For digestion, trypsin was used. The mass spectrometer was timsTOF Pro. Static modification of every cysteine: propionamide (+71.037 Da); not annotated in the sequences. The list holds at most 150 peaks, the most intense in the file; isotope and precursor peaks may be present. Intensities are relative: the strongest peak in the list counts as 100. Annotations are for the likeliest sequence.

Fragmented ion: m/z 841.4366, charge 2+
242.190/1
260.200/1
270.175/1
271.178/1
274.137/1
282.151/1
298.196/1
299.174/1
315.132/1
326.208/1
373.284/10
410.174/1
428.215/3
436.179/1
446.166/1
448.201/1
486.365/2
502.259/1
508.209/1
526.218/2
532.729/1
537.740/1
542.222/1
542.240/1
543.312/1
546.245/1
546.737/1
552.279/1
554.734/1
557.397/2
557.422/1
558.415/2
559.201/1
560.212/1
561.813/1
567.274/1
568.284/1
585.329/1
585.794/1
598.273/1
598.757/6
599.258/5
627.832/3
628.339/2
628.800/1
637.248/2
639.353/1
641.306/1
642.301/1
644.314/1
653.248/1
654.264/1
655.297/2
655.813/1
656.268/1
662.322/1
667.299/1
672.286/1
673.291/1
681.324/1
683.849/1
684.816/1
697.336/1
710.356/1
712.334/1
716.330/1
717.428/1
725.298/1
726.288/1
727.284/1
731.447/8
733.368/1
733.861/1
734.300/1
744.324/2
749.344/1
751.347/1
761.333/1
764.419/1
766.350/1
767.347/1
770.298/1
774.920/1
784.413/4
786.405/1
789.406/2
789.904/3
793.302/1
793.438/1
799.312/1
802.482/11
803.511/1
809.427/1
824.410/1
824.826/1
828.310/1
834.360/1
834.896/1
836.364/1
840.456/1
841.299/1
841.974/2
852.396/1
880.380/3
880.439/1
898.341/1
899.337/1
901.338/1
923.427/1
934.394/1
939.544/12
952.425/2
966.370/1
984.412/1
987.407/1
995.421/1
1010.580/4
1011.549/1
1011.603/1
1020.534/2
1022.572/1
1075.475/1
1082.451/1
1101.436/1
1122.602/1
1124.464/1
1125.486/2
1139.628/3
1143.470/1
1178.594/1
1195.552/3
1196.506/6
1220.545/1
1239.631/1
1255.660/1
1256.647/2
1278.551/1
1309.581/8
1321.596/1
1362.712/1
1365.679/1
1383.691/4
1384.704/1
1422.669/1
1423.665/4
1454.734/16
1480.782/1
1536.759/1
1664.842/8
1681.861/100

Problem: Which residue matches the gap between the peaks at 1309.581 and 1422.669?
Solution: The gap is 113.088, which matches leucine or isoleucine (L/I), residue mass 113.084.

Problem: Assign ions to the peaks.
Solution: 260.20 -> y2 +IK; 373.28 -> y3 +L; 486.37 -> y4 +I; 557.40 -> y5 +A; 731.45 -> y6 +C; 802.48 -> y7 +A; 939.54 -> y8 +H; 1010.58 -> y9 +A; 1139.63 -> y10 +E; 627.83 -> y11++ +D; 1383.69 -> y12 +E; 1454.73 -> y13 +A; 784.41 -> y14++ +L; 299.17 -> b3 +NLA; 428.22 -> b4 +E; 672.29 -> b6 +DE; 880.38 -> b8 +AH; 1196.51 -> b11 +ACA; 598.76 -> b11++; 1309.58 -> b12 +I; 655.30 -> b12++; 1422.67 -> b13 +L; 1122.60 -> y10-NH3; 561.81 -> y10-NH3++; 1365.68 -> y12-H2O; 683.85 -> y12-NH3++; 282.15 -> b3-NH3; 526.22 -> b5-NH3; 654.26 -> b6-H2O; 726.29 -> b7-NH3; 934.39 -> b9-NH3; 1681.86 -> precursor; 599.26 -> b11++ iso1; 628.34 -> y11++ iso1; 673.29 -> b6 iso1; 1384.70 -> y12 iso1

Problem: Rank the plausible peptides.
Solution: NLAEDEAHACAILIK 0.99

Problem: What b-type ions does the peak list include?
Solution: b3, b4, b6, b8, b11, b12 and b13.